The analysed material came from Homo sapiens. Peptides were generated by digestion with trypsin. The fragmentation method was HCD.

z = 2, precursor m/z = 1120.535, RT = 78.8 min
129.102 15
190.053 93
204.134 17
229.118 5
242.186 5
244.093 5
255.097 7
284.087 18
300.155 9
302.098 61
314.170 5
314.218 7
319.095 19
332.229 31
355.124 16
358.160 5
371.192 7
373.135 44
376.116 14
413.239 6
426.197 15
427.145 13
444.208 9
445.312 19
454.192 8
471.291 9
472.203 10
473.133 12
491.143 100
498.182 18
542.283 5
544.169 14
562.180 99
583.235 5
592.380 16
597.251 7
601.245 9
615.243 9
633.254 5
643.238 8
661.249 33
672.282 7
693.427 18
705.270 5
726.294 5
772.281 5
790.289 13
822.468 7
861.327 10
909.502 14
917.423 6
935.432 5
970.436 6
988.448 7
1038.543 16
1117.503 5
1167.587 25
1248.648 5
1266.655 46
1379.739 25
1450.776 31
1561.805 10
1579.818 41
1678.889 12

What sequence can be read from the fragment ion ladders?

In neutral form, the 2+ precursor at m/z 1120.535 has a mass of 2239.055 Da.

The y-ion series, read from the C-terminus, with a start of 19.018 (water plus a proton):
y2 204.134: +185.116 = a mass that would fit G + K
y3 332.229: +128.095 = K
y4 445.312: +113.083 = L/I
y5 592.380: +147.068 = F
y6 693.427: +101.047 = T
y7 822.468: +129.041 = E
y8 909.502: +87.034 = S
y9 1038.543: +129.041 = E
y10 1167.587: +129.044 = E
y11 1266.655: +99.068 = V
y12 1379.739: +113.084 = L/I
y13 1450.776: +71.037 = A
y14 1579.818: +129.042 = E
y15 1678.889: +99.071 = V
Taking the last y ion from MH+ leaves 561.17 = a stretch of undetermined residues

b ions in order from the N-terminus, measured from a proton (1.007):
b1 190.053: +189.046 = M(+15.99) with the terminal +42.01
b2 319.095: +129.042 = E
b3 376.116: +57.021 = G
b4 491.143: +115.027 = D
b5 562.180: +71.037 = A
b6 661.249: +99.069 = V
b7 790.289: +129.040 = E
b8 861.327: +71.038 = A

What the steps support is [Acetyl]-M[Oxidation]EGDAVEALVEESETFLK{185.116}; they leave the rest open. Mass does not tell L from I, so L stands for either.

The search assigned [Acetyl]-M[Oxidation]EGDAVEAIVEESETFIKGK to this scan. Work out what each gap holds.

GK weighs 185.116, for the gap of 185.116.
Whole peptide: calculated 2239.057 Da, measured 2239.055.

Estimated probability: 0.99
Fragment annotation: {"y1-H2O": 129.102, "b1": 190.053, "y2": 204.134, "int(VE)": 229.118, "int(IK)": 242.186, "int(GDA)": 244.093, "b2-CH4SO": 255.097, "int(EGD-H2O)": 284.087, "int(AVE)": 300.155, "int(EGD)": 302.098, "int(EAI)": 314.170, "y3-H2O": 314.218, "b2": 319.095, "y3": 332.229, "int(VEE)": 358.160, "int(AVEA)": 371.192, "int(EGDA)": 373.135, "b3": 376.116, "int(VEAI)": 413.239, "b4-CH4SO": 427.145, "y4": 445.312, "b4-H2O": 473.133, "b4": 491.143, "b5-CH4SO": 498.182, "b5-H2O": 544.169, "b5": 562.180, "y5": 592.380, "b6-CH4SO": 597.251, "a6": 633.254, "b6-H2O": 643.238, "b6": 661.249, "y6": 693.427, "b7-CH4SO": 726.294, "b7-H2O": 772.281, "b7": 790.289, "y7": 822.468, "b8": 861.327, "y8": 909.502, "y9": 1038.543, "y10": 1167.587, "y11-H2O": 1248.648, "y11": 1266.655, "y12": 1379.739, "y13": 1450.776, "y14-H2O": 1561.805, "y14": 1579.818, "y15": 1678.889}